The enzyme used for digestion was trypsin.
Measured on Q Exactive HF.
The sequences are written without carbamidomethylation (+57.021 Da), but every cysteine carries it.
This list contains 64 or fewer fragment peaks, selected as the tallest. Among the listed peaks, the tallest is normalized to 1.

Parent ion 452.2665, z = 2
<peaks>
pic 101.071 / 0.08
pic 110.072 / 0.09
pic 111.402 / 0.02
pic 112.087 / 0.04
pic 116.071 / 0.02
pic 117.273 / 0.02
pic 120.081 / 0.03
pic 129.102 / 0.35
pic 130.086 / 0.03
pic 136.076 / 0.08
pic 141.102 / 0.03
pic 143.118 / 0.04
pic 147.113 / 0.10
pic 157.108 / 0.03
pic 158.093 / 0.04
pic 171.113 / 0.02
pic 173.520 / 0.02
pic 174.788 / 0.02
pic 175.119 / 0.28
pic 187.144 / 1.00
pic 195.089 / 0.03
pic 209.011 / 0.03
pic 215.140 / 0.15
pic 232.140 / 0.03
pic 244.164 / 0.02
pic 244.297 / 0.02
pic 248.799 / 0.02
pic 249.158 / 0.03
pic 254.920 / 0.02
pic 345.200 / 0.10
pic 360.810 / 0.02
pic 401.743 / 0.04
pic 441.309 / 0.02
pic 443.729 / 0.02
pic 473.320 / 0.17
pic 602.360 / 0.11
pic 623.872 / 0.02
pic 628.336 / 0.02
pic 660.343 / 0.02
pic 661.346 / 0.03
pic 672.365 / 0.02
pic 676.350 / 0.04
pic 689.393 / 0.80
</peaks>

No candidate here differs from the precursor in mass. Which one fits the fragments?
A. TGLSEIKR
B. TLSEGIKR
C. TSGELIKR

Option B. For the b and y ions, the match counts are 2 for A, 7 for B and 2 for C.

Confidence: high
Assigned peaks: imm. R-NH3 at 112.09, int(GI-CO) at 143.12, y1-H2O at 157.11, y1-NH3 at 158.09, int(GI) at 171.11, y1 at 175.12, a2 at 187.14, b2 at 215.14, y6++ at 345.20, y7++ at 401.74, y4 at 473.32, y5 at 602.36, y6-NH3 at 672.37, y6 at 689.39